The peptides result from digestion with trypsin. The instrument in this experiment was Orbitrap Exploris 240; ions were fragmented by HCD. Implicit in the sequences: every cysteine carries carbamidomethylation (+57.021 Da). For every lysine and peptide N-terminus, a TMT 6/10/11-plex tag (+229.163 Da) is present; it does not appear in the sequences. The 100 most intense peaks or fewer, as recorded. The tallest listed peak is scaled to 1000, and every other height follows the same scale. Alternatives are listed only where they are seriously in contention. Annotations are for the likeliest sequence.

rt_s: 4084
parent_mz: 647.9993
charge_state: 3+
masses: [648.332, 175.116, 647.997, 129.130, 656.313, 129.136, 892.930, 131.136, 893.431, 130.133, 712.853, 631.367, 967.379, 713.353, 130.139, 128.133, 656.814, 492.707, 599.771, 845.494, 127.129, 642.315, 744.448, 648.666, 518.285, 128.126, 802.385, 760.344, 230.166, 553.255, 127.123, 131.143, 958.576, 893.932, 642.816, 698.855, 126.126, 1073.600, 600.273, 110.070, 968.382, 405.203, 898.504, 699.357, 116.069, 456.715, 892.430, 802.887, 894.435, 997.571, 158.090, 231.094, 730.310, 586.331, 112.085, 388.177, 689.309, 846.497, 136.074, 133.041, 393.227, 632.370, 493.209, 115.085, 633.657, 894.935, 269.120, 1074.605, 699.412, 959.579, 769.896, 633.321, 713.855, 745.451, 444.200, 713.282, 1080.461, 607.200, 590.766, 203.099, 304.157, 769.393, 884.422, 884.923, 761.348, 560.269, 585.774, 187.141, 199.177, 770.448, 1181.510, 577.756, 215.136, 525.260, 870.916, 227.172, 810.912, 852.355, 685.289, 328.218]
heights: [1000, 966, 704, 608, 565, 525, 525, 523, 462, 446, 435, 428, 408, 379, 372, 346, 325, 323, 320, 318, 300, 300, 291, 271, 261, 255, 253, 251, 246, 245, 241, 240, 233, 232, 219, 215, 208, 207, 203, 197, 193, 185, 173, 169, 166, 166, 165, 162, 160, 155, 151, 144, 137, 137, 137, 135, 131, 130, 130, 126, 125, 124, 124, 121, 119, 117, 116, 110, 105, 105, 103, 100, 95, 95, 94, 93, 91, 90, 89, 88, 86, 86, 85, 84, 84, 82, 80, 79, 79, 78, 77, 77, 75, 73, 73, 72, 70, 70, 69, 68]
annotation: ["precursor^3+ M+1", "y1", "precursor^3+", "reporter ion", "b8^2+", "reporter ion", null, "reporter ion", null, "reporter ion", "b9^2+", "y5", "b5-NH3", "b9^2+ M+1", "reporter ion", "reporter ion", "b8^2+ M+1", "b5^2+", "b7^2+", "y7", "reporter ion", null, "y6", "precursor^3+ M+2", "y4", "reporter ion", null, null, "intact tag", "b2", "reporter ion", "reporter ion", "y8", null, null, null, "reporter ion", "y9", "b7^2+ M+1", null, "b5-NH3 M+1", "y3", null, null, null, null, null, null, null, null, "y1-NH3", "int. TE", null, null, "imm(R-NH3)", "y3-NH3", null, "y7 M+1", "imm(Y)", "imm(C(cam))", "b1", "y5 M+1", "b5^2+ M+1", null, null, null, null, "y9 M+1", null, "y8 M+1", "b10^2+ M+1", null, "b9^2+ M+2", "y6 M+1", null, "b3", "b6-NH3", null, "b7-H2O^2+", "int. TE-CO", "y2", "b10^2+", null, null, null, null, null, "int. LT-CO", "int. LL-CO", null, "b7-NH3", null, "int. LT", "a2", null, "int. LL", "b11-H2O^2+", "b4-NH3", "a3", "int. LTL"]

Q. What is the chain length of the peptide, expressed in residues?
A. The peptide is 13 residues long.

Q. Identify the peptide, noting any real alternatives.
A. YCCRDLTLLITER (0.99)

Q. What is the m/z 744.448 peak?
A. Ion: y6. m/z: 744.448. Corresponds to the last 6 residues (LLITER), charge 1+.

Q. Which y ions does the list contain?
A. y1, y2, y3, y4, y5, y6, y7, y8 and y9.

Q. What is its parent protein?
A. Protein shisa-4 (Shisa4, Q8CA71), residues 61 to 73.

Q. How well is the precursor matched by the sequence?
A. By calculation the m/z is 648.0078, which means an error of -13.1 ppm.